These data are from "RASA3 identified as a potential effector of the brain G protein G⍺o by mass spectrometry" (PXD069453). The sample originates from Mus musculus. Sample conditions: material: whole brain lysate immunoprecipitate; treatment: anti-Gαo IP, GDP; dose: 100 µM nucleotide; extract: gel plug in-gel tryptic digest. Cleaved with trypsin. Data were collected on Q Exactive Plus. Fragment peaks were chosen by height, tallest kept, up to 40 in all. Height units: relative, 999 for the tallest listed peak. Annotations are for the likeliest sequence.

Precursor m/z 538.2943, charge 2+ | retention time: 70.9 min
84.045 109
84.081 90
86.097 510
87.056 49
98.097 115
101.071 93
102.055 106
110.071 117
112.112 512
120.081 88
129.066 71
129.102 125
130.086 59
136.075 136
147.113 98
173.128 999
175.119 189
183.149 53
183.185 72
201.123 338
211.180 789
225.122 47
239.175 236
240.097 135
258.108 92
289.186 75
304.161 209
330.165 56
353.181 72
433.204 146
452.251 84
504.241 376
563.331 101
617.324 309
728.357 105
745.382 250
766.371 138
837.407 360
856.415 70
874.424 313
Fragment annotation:
  211.18 a2
  86.10 Imm-L/I
  837.41 y8
  201.12 y2-17
  239.18 b2
  766.37 y7
  136.08 Imm-Y
  129.10 y1-18
  98.10 a1
  84.05 Imm-E-18
  102.06 Imm-E
  147.11 y1
  101.07 Imm-Q
  84.08 Imm-K-17
  452.25 y4
  289.19 y3
  130.09 y1-17
Suggested sequence: [Delta:H(2)C(2)]-VLAGQEYAAK (leaning)
Precursor neutral mass: 1074.574 Da